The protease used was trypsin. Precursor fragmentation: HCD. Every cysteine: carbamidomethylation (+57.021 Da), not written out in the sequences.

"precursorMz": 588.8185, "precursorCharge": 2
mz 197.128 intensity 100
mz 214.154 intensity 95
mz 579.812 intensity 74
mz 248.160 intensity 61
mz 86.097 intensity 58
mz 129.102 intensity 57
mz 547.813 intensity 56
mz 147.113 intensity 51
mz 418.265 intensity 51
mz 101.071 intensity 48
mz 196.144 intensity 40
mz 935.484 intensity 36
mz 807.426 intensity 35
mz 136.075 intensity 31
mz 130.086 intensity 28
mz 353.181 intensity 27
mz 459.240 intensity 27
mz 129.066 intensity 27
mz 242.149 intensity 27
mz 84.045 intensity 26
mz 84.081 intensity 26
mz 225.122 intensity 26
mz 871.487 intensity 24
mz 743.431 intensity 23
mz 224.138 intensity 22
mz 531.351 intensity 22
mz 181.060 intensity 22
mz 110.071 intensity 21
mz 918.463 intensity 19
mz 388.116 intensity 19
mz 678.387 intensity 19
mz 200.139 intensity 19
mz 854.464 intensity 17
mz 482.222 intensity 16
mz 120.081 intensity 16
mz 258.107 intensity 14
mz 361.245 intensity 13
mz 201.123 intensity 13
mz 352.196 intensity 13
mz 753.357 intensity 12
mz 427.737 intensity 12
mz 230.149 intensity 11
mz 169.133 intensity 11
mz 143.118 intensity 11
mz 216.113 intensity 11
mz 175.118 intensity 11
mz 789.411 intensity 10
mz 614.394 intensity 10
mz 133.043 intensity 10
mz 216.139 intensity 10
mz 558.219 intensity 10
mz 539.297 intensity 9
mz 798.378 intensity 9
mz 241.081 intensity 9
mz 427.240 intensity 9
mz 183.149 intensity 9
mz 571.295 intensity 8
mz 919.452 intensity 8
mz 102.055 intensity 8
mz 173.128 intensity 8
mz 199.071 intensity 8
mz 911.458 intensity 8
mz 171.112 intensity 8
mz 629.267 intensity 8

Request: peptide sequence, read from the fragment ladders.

The precursor has m/z 588.8185 and charge 2+, which gives a neutral mass of 1175.622 Da.

y ions in order from the C-terminus, measured from water plus a proton (19.018):
y1 147.113: +128.095 = K
y2 248.160: +101.047 = T
y3 361.245: +113.085 = L/I
y4 418.265: +57.020 = G
y5 531.351: +113.086 = L/I
y6 678.387: +147.036 = M(+15.99)
y7 807.426: +129.039 = E
y8 935.484: +128.058 = Q
Intact peptide (MH+) less the final y ion: 241.15 = a mass that would fit L/I + Q

Putting the steps together: <gap 241.15>QEM(+15.99)LGLTK. This is not a full sequence. Leu and Ile weigh the same, so both are written L.

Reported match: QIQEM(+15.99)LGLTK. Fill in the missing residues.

241.15: QI, 241.143 by calculation
Peptide mass: 1175.622 Da (calculated).

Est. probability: 0.99
Fragment assignments: 84.045 is immonium E-H2O, 84.081 is immonium K-NH3, 86.097 is immonium L/I, 101.071 is a1, 102.055 is immonium E, 129.102 is y1-H2O, 130.086 is y1-NH3, 143.118 is int LG-CO, 147.113 is y1, 171.112 is int LG, 214.154 is a2, 224.138 is b2-H2O, 225.122 is b2-NH3, 230.149 is y2-H2O, 242.149 is b2, 248.160 is y2, 258.107 is int QE, 352.196 is b3-H2O, 353.181 is b3-NH3, 361.245 is y3, 418.265 is y4, 459.240 is y8-H2O^2+, 482.222 is b4-NH3, 531.351 is y5, 579.812 is p-H2O^2+, 678.387 is y6, 743.431 is y7-CH4SO, 789.411 is y7-H2O, 798.378 is b7-H2O, 807.426 is y7, 871.487 is y8-CH4SO, 911.458 is b8-H2O, 918.463 is y8-NH3, 935.484 is y8